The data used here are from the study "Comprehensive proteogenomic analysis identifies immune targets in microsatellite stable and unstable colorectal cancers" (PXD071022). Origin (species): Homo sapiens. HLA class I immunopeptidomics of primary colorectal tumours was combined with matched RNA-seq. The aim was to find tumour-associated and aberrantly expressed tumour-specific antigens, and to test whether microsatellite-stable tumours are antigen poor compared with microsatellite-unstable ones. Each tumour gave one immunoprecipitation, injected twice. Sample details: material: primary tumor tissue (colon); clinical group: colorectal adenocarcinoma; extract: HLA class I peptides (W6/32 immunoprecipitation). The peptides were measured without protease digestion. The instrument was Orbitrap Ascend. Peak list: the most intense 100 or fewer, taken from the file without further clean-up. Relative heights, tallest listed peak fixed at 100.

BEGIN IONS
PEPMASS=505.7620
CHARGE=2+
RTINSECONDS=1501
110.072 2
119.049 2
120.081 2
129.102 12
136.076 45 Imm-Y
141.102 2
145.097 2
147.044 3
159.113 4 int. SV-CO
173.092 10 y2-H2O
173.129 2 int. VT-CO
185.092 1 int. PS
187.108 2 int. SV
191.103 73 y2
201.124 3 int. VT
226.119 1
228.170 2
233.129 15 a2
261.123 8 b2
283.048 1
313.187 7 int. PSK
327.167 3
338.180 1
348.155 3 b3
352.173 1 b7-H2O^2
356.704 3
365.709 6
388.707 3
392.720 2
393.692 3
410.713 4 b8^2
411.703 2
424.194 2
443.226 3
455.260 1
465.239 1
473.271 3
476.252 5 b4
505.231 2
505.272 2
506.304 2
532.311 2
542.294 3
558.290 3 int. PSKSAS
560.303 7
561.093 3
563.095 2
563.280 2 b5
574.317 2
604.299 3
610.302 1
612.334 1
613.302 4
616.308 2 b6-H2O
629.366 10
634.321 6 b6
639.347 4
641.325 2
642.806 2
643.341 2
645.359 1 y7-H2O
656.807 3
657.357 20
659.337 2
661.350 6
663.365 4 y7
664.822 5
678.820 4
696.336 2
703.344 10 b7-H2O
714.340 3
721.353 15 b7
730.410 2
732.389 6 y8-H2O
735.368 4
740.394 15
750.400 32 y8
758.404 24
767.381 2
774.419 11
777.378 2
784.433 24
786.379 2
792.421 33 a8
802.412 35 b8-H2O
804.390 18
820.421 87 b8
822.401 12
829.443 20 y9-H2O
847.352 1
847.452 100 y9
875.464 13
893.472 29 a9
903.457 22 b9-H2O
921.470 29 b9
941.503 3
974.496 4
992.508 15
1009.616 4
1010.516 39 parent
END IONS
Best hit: YPSKSASVTA
Match confidence: 0.99
Chemical formula: C44H71N11O16
Theoretical neutral mass: 1009.5080 Da
Error: +1.4 ppm
Explained intensity: 67%
Bonds covered: 9 of 9
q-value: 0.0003
Source protein: Apoptosis-stimulating of p53 protein 2 (TP53BP2, Q13625)
Observed mass: 1009.509 Da